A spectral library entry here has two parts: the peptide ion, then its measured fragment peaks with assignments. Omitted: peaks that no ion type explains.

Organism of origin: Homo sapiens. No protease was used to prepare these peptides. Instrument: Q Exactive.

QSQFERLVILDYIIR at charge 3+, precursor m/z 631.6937
120.0794	28	imm F
136.0755	19	imm Y
175.1189	10	y1
216.0984	9	b2
401.2873	13	y3
542.2988	9	b9-H2O++
564.3533	63	y4
679.3746	72	y5
759.3419	39	b6-NH3
775.4559	36	y12++
792.4619	86	y6
872.4257	48	b7-NH3
905.5406	100	y7
971.4967	42	b8-NH3
1084.5823	25	b9-NH3
1677.9683	84	y13
1765.0013	43	y14
Probability correct: 99%

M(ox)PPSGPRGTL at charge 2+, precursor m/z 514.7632
132.1019	2	y1
181.0969	7	b2-CH4SO
217.0998	10	a2
245.0948	3	b2
543.3237	2	y5
600.3448	9	y6
687.3777	19	y7
766.4189	3	y8-H2O
784.4282	100	y8
881.4834	38	y9
Probability correct: 99%

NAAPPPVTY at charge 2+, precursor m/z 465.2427
136.0755	28	imm Y
158.0924	14	a2
169.0608	6	b2-NH3
169.1331	5	internal PV-CO
182.0811	65	y1
186.0873	26	b2
195.1127	10	internal PP
197.1284	5	internal PV
239.1144	4	b3-H2O
240.0984	8	b3-NH3
257.1244	16	b3
265.1177	13	y2-H2O
283.1285	67	y2
294.1810	18	internal PPV
354.1768	14	b4
391.2336	100	internal PPPV
395.2289	6	internal PPVT
423.2350	9	a5
451.2290	28	b5
479.2535	6	y4
492.2822	18	internal PPPVT
548.2804	14	b6
558.2927	14	y5-H2O
576.3030	39	y5
619.3539	7	a7
630.3289	6	b7-NH3
647.3561	11	b7
655.3435	11	y6-H2O
673.3540	19	y6
Probability correct: 99%